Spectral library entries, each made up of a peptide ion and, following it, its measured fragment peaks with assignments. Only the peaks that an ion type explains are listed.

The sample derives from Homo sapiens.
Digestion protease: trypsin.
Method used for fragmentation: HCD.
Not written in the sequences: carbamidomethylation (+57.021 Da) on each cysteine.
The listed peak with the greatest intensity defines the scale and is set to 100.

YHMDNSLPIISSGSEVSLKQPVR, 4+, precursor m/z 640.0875
175.120 5 y_1
183.150 31 internal-LP-CO
211.145 29 internal-LP
301.132 8 b_2
324.230 7 internal-LPI
371.242 8 y_3
374.645 6 b_6++
432.177 8 b_3
479.710 15 b_8++
499.300 10 y_4
566.328 64 y_16+++
600.345 15 y_11++
627.397 6 y_5
643.860 22 y_12++
687.377 59 y_13++
687.878 97 y_13++ iso1
730.266 19 b_6-H2O
743.919 64 y_14++
744.421 100 y_14++ iso1
748.276 54 b_6
800.464 12 y_15++
827.516 9 y_7
833.365 6 a_7
843.350 24 b_7-H2O
848.989 69 y_16++
861.361 49 b_7
1071.502 13 b_9
1072.501 17 b_9 iso1
Confidence in the match: very strong

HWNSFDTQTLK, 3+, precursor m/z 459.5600
101.072 4 Q immonium
110.072 26 H immonium
120.082 100 F immonium
129.103 16 y_1-H2O
130.087 9 y_1-NH3
147.114 13 y_1
159.093 3 W immonium
212.105 4 internal-TQ-H2O
230.115 6 internal-TQ
254.110 4 b_4-H2O++
260.199 6 y_2
296.153 9 a_2
324.148 22 b_2
361.247 9 y_3
420.181 12 b_3-H2O
438.192 9 b_3
446.192 5 internal-DTQT
472.280 5 y_4-NH3
489.306 4 y_4
507.214 23 b_4-H2O
525.224 26 b_4
590.355 15 y_5
687.372 11 y_6-H2O
705.383 30 y_6
787.322 3 b_6
Confidence in the match: very strong

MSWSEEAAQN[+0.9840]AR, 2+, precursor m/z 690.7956
102.055 6 E immonium
104.053 14 M immonium
159.091 79 W immonium
175.119 13 y_1
191.084 10 a_2
219.079 8 b_2
246.124 8 internal-SW-CO
246.155 100 y_2
274.118 13 internal-SW
361.183 15 y_3
387.146 12 b_3-H2O
489.241 10 y_4
560.278 17 y_5
631.315 23 y_6
760.357 24 y_7
889.399 21 y_8
976.431 49 y_9
1162.508 8 y_10
1249.550 6 y_11
Confidence in the match: very strong